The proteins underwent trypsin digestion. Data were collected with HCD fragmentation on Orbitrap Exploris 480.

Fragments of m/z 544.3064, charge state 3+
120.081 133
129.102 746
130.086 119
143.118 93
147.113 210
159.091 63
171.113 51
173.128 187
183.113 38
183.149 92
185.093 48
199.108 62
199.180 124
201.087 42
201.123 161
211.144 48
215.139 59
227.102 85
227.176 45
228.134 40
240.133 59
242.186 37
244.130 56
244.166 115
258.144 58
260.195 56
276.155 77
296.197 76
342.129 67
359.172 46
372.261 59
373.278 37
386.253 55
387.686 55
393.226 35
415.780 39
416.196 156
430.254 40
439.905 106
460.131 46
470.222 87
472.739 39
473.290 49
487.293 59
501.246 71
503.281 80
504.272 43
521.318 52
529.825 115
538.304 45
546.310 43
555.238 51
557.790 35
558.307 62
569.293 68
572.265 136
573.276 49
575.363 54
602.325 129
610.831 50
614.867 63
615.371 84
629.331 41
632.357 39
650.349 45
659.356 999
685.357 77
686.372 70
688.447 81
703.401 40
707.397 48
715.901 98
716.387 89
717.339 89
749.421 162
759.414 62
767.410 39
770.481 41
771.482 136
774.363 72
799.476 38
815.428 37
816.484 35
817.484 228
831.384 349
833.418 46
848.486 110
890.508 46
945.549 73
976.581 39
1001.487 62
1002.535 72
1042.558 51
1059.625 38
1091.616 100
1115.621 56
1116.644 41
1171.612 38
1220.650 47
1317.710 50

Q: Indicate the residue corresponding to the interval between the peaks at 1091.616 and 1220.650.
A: The two peaks differ by 129.034; this matches glutamate (E), residue mass 129.043.

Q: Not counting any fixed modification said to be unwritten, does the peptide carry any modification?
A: No reportable modification.

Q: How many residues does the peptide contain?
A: Number of residues: 14.

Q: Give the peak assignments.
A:
659.356,y11++
129.102,y1-H2O+
147.113,y1+
173.128,a2+
749.421,y6+
201.123,b2+
120.081,immonium F
130.086,y1-NH3+
848.486,y7+
439.905,y11+++
1091.616,y9+
715.901,y12++
470.222,internal PEDK
503.281,y4+
276.155,y2+
296.197,b3-H2O+
569.293,internal PEDKV
342.129,internal PED
759.414,y13++
258.144,y2-H2O+
610.831,y10++
1317.710,y11+
1220.650,y10+
538.304,precursor-H2O+++
650.349,y11-H2O++
546.310,y9++
976.581,y8+
183.113,b2-H2O+

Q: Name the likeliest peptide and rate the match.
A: LSIPEDKVFVNIEK
How sure: 0.99